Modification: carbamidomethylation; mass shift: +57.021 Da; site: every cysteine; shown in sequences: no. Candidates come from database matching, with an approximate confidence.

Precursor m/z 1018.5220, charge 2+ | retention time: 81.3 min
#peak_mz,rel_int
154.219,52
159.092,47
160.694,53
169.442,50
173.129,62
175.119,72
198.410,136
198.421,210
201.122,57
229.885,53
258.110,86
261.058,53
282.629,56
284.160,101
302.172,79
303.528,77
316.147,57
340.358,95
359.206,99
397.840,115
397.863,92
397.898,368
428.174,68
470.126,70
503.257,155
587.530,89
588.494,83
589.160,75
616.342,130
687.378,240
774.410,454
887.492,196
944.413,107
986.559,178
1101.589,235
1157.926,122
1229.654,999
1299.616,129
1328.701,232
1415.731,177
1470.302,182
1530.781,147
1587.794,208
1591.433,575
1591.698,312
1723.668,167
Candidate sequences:
  SLTFGDSVQDVLSALGSPSR	99%
Modifications: none
Monoisotopic mass: 2035.0222 Da
Mass error: +3.6 ppm
Protein match: UPF0183 protein C16orf70 homolog (A0A5K4FC62)
Annotated peaks: a2 (173.129), y1 (175.119), b2 (201.122), b3-18 (284.160), b3 (302.172), y3 (359.206), y5 (503.257), y6 (616.342), y7 (687.378), y8 (774.410), y9 (887.492), y10 (986.559), y11 (1101.589), y12 (1229.654), y13 (1328.701), y14 (1415.731), y15 (1530.781), y16 (1587.794)

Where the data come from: Organism of origin: Schistosoma mansoni. Experimental condition: material: esophageal fragment; time: adult, 45 days after mouse infection. Digestion protease: trypsin.